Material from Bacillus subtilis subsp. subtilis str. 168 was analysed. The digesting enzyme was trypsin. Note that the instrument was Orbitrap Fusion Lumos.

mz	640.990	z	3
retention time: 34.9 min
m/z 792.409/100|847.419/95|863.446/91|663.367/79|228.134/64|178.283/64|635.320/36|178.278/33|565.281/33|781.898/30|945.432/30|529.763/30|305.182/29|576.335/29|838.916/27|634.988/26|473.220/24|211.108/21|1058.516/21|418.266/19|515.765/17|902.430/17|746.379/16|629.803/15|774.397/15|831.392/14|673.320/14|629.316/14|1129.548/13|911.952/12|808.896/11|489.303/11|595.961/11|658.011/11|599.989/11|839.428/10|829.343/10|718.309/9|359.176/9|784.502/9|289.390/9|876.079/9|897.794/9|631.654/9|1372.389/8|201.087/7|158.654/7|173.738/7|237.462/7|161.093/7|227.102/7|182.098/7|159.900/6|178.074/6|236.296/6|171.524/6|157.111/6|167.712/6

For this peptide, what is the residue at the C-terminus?
K, that is, lysine.

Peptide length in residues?
Residues: 18.

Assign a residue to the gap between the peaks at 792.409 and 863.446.
gap=71.037; residue=alanine (A); residue mass=71.037

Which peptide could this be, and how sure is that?
VQMAKEEELAESSAISAK (0.99)

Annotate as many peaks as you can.
305.182 y3, 418.266 y4, 489.303 y5, 576.335 y6, 663.367 y7, 792.409 y8, 863.446 y9, 746.379 y14(2+), 781.898 y15(2+), 847.419 y16(2+), 228.134 b2, 359.176 b3, 945.432 b8, 473.220 b8(2+), 1058.516 b9, 529.763 b9(2+), 1129.548 b10, 565.281 b10(2+), 629.803 b11(2+), 673.320 b12(2+), 808.896 b15(2+), 774.397 y8-H2O, 211.108 b2-NH3, 634.988 p-H2O(3+), 635.320 p-NH3(3+), 201.087 internal AE

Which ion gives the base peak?
Assignment for m/z 792.409: y8, i.e. the last 8 residues (ESSAISAK), charge 1+.

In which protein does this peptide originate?
Chromosome partition protein Smc (smc, P51834), residues 248 to 265.

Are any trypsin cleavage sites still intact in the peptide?
Missed cleavages: 1; C-terminal to K5.